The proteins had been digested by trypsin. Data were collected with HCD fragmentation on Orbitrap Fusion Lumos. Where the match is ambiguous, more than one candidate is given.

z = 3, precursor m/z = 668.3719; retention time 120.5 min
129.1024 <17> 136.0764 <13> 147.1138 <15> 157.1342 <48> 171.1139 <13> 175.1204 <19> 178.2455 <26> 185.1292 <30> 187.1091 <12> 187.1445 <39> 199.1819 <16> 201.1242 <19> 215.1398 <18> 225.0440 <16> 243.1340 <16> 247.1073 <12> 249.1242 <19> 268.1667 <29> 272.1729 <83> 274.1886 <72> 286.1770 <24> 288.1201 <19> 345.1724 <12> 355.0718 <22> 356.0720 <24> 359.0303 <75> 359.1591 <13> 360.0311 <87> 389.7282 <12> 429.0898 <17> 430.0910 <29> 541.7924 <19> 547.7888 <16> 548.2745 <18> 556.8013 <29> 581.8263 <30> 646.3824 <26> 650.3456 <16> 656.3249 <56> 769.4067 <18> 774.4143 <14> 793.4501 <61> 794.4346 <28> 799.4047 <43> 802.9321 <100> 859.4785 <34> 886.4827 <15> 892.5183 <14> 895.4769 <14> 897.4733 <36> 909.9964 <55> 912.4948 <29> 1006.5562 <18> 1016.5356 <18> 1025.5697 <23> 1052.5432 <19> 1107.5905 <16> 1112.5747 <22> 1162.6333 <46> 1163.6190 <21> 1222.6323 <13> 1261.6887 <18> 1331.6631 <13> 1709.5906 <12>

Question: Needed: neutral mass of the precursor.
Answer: Applying (m/z − 1.00728) × 3 yields 2002.094 Da.

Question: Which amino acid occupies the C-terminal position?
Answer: Arginine [R].

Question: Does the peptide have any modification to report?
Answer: Negative.

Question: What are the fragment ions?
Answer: 175.1204 (y1 +R) | 274.1886 (y2 +V) | 799.4047 (y7) | 912.4948 (y8 +L) | 1025.5697 (y9 +L) | 1162.6333 (y10 +H) | 581.8263 (y10^2+) | 1261.6887 (y11 +V) | 774.4143 (y14^2+ +NTA) | 802.9321 (y15^2+ +G) | 859.4785 (y16^2+ +I) | 909.9964 (y17^2+ +T) | 185.1292 (b2 +AL) | 286.1770 (b3 +T) | 646.3824 (b13^2+) | 895.4769 (y8-NH3) | 268.1667 (b3-H2O) | 157.1342 (a2)

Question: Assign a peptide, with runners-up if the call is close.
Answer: ALTIGNTAVHLLSSHVDVR
Probability: 0.99
Other contenders: n/a

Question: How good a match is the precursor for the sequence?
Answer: m/z (calc) = 668.3726; error = -1.0 ppm.

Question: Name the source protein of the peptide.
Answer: BIG2 domain-containing protein (npp-12, P91495), residues 297 to 315.

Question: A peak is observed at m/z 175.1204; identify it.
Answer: The ion observed at m/z 175.1204 is y1. It represents the last residue (R), charge 1+.

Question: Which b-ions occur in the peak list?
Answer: b2, b3 and b13.